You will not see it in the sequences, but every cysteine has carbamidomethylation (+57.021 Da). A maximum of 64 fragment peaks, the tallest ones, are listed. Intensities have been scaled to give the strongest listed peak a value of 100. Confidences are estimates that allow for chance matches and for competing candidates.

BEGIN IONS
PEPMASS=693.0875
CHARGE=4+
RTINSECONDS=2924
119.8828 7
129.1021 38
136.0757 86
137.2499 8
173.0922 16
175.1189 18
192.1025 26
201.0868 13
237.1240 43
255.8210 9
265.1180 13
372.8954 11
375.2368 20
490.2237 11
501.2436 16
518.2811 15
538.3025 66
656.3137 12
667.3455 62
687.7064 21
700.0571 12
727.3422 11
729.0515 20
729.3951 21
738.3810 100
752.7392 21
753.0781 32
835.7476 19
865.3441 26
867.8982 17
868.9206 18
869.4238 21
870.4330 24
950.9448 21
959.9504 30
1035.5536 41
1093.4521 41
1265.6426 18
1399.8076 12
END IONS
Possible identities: {"YTDATSKYESVMKTEPSIAEYTVR": "90%"}
Modifications: none; Chemical formula: C121H189N29O43S; Calculated monoisotopic mass: 2768.3215 Da; Error: -0.2 ppm; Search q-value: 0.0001; Organism: Homo sapiens; Precursor neutral mass: 2768.321 Da; Residues the ladder does not order: D3-K13, T14-E15, P16-S17, T22-V23
What each peak is:
- 175.1189: y1 +R
- 375.2368: y3 +TV
- 538.3025: y4 +Y
- 667.3455: y5 +E
- 738.3810: y6 +A
- 1035.5536: y9 +PSI
- 518.2811: y9 2+
- 1265.6426: y11 +TE
- 835.7476: y22 3+
- 869.4238: y23 3+ +T
- 265.1180: b2 +YT
- 867.8982: b15 2+
- 959.9504: b17 2+ +PS
- 950.9448: b17-H2O 2+
- 237.1240: a2
- 173.0922: internal-AT
- 201.0868: internal-AE
- 136.0757: immonium Y

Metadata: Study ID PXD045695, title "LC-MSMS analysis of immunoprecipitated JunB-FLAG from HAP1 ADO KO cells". Sample species: Homo sapiens. Experimental condition: strain: HAP1; material: cells; genotype: ADO knockout, transfected with JUNB-FLAG plasmid; health: chronic myelogenous leukemia derived cell line; treatment: non-targeting control siRNA; dose: 25 nM siRNA; medium: IMDM; extract: JUNB-FLAG immunoprecipitation (Flag-Trap), Arg-C digest. These are HCD spectra acquired on Orbitrap Eclipse.